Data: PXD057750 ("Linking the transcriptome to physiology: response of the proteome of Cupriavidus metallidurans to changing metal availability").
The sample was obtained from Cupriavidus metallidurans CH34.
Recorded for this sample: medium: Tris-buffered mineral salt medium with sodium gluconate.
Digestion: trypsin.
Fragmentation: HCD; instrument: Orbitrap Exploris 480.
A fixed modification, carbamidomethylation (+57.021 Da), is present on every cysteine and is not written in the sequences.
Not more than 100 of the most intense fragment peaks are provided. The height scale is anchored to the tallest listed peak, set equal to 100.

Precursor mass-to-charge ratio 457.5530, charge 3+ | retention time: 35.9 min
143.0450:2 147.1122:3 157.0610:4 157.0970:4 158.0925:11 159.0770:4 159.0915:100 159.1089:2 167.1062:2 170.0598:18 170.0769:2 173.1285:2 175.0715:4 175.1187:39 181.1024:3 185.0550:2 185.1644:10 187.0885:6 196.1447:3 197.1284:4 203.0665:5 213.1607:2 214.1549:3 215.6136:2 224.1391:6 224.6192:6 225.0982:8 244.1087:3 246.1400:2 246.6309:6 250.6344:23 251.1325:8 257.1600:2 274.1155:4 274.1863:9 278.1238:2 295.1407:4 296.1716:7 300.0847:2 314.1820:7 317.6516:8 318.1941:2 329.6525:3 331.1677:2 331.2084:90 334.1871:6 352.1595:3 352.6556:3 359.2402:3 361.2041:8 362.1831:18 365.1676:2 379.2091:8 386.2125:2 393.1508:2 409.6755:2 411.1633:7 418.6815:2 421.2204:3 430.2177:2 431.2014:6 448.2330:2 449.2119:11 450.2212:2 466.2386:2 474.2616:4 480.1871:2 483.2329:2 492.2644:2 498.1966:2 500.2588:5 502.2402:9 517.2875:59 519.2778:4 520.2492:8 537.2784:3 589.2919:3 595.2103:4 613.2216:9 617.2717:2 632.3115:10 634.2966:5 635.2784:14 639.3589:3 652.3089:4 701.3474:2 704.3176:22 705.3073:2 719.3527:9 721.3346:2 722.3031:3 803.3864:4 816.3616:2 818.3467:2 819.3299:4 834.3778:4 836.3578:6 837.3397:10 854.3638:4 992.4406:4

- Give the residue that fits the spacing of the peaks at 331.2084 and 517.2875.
  Spacing 186.0791 -> tryptophan (W), residue mass 186.0793.

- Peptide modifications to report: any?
  The answer is no.

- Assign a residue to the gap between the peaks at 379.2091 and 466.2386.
  Between the peaks lies a gap of 87.0295, matching serine (S), for which the residue mass is 87.0320.

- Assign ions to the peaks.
  175.1187 → y1
274.1863 → y2
331.2084 → y3
517.2875 → y4
632.3115 → y5
719.3527 → y6
834.3778 → y7
992.4406 → y9
379.2091 → b3
466.2386 → b4
537.2784 → b5
652.3089 → b6
854.3638 → b8
158.0925 → y1-NH3
257.1600 → y2-NH3
314.1820 → y3-NH3
500.2588 → y4-NH3
250.6344 → y4-NH3²⁺
816.3616 → y7-H2O
224.1391 → b2-H2O
362.1831 → b3-NH3
181.1024 → b3-H2O²⁺
448.2330 → b4-H2O
449.2119 → b4-NH3
224.6192 → b4-H2O²⁺
520.2492 → b5-NH3
634.2966 → b6-H2O
635.2784 → b6-NH3
317.6516 → b6-H2O²⁺
721.3346 → b7-H2O
722.3031 → b7-NH3
836.3578 → b8-H2O
837.3397 → b8-NH3
418.6815 → b8-H2O²⁺
214.1549 → a2
157.0970 → internal GV
159.0770 → internal SA
175.0715 → internal DS-CO
185.0550 → internal DS-H2O
203.0665 → internal DS
225.0982 → internal HS
244.1087 → internal WG
411.1633 → internal HSAD
159.0915 → Imm-W

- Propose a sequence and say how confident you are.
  {"QLHSADSDWGVR": "almost certain, 99%"}

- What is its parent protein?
  DUF938 domain-containing protein (Rmet_3827, Q1LGM9), residues 158 to 169.